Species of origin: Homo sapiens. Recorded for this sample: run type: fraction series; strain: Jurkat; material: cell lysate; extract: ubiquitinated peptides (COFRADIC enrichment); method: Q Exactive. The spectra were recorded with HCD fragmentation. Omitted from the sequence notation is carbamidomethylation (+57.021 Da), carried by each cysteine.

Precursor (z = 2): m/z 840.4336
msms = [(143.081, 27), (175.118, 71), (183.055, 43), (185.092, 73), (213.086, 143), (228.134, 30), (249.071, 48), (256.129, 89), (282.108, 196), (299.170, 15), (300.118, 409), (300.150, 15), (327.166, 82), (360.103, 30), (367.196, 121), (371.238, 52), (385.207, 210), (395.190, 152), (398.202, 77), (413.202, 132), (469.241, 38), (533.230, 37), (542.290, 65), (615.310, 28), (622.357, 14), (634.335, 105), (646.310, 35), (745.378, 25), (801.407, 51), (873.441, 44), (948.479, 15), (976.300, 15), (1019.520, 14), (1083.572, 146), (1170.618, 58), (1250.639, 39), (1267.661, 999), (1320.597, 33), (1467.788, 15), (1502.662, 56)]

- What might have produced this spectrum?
  PDSIPSPIQVIENDR (near certain)

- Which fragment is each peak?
  y1: 175.118
a2: 185.092
b2: 213.086
int QV: 228.134
b3-H2O: 282.108
b3: 300.118
a4: 385.207
b4-H2O: 395.190
b4: 413.202
y4: 533.230
y9 2+: 542.290
int PSPIQV: 622.357
y11 2+: 634.335
y5: 646.310
y6: 745.378
y7: 873.441
y9: 1083.572
y10: 1170.618
y11-NH3: 1250.639
y11: 1267.661
y13: 1467.788

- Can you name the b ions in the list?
  b2, b3 and b4.

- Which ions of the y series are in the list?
  y1, y4, y5, y6, y7, y9, y10, y11 and y13.